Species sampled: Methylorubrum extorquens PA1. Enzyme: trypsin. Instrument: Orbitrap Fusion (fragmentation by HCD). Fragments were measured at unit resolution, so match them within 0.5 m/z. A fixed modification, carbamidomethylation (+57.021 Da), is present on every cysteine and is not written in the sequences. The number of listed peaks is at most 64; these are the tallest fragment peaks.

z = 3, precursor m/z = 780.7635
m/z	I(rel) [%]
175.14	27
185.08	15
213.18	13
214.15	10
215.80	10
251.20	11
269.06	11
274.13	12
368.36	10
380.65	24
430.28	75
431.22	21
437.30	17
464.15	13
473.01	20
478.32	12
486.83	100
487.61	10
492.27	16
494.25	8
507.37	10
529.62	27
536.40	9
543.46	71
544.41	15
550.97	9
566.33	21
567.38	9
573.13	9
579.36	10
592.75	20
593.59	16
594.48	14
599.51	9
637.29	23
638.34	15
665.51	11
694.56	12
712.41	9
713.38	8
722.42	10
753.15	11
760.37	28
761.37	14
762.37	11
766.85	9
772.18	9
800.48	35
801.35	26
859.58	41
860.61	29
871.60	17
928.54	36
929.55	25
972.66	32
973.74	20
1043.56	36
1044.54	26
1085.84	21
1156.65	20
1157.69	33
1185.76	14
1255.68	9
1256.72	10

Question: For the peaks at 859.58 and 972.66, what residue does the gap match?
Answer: Peak-to-peak difference 113.08; matches leucine or isoleucine (L/I), residue mass 113.08.

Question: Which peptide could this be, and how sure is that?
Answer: LHAGLPGNVLLVLDGAYAEYVR
Reliability: 0.99
Close rivals: none close

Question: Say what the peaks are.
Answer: 486.83 is b10++; 430.28 is b9++; 543.46 is b11++; 859.58 is b9; 1043.56 is y9; 928.54 is y8; 800.48 is y6; 972.66 is b10; 860.61 is b9 isotope; 760.37 is b8; 175.14 is y1; 1044.54 is y9 isotope; 929.55 is y8 isotope; 637.29 is y5; 566.33 is y4; 1085.84 is b11; 973.74 is b10 isotope; 1156.65 is y10; 437.30 is y3; 871.60 is y7; 492.27 is b5; 761.37 is b8 isotope; 274.13 is y2; 251.20 is b2; 567.38 is y4 isotope; 1255.68 is y11

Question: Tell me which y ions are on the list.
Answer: y1, y2, y3, y4, y5, y6, y7, y8, y9, y10 and y11.